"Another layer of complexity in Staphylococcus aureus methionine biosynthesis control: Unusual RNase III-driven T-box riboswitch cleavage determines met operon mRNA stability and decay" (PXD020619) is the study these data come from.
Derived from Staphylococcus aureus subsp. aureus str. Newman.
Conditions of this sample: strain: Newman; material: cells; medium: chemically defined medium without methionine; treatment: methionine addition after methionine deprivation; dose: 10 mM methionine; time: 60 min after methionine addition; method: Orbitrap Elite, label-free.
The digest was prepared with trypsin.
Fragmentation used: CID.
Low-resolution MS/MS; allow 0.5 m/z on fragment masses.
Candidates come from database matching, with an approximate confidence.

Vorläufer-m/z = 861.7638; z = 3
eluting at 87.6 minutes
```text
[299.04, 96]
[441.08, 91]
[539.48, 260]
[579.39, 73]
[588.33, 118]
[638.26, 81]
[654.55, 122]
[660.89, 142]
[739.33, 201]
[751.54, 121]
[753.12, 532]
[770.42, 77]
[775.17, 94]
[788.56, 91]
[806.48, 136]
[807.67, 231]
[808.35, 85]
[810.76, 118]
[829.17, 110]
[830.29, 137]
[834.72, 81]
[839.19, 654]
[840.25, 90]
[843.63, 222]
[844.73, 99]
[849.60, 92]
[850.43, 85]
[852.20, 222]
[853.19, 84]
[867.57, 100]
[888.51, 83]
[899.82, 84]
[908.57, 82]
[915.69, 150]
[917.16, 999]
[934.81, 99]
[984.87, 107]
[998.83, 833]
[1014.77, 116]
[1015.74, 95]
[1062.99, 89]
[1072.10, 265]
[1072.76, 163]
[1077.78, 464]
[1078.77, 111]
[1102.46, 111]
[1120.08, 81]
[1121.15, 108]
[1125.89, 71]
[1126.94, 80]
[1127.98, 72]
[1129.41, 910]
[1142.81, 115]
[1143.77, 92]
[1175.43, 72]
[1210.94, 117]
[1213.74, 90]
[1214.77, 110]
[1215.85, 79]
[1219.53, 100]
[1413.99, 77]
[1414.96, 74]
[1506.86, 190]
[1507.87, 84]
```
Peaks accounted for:
- 441.08: y12+++ or b3
- 539.48: y10++
- 588.33: b4
- 638.26: y6
- 739.33: y7
- 751.54: b5
- 753.12: y21+++
- 775.17: y14++
- 808.35: b6
- 810.76: y15++
- 839.19: y16++
- 849.60: y8-H2O
- 867.57: y8
- 888.51: y17++
- 917.16: y18++
- 998.83: y19++
- 1072.10: y20++
- 1077.78: y10
- 1078.77: y10 isotope
- 1102.46: b20++
- 1129.41: y21++
- 1210.94: y22++
- 1219.53: b22++
- 1506.86: b13
- 1507.87: b13 isotope
What it could be:
- YYNFYGVGALDKDPIKTGAEYAK (secure)
Modified residues: none | Elemental formula: C121H175N27O36 | Explained intensity: 62% | Protein match: Mannosyl-glycoprotein endo-beta-N-acetylglucosamidase (NWMN_1667, A0A0H3KH72) | Organism: Staphylococcus aureus | Precursor neutral mass: 2582.270 Da